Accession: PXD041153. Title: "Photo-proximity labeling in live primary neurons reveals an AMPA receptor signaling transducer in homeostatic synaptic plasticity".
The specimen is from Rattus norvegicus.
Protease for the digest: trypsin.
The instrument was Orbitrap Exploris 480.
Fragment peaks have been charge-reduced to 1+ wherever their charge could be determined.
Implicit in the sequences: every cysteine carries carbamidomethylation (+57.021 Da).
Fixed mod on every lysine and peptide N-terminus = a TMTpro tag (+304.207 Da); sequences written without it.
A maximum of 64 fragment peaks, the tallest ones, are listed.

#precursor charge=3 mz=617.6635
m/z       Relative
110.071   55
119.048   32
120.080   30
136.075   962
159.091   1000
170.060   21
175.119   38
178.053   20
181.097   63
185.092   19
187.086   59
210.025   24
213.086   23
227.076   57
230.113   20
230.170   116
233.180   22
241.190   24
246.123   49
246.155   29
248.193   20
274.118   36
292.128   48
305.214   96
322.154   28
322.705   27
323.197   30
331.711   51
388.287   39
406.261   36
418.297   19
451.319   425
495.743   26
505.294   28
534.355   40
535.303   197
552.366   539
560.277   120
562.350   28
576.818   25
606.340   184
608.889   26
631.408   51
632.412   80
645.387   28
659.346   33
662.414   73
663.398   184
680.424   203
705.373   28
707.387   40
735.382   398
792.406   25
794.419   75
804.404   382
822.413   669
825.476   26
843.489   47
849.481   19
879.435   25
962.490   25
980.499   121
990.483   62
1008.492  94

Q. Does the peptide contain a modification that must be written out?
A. No, there is none to report.

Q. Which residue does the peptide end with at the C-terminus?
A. K, lysine.

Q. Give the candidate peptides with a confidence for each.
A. TEAESWYQTK (0.99)

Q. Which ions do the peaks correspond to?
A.
136.075	immonium Y
159.091	immonium W
230.113	internal QT
246.123	internal SW-CO
274.118	internal SW
292.128	internal YQ
305.214	whole tag
331.711	y3-H2O²⁺
406.261	b1
451.319	y1
534.355	y2-H2O
535.303	b2
552.366	y2
606.340	b3
662.414	y3-H2O
663.398	y3-NH3
680.424	y3
707.387	a4
735.382	b4
794.419	a5
804.404	b5-H2O
822.413	b5
825.476	y4-H2O
843.489	y4
980.499	a6
990.483	b6-H2O
1008.492	b6

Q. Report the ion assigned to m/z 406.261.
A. m/z 406.261 is b1: the first residue (T), charge 1+.

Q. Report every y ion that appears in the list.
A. y1, y2, y3 and y4.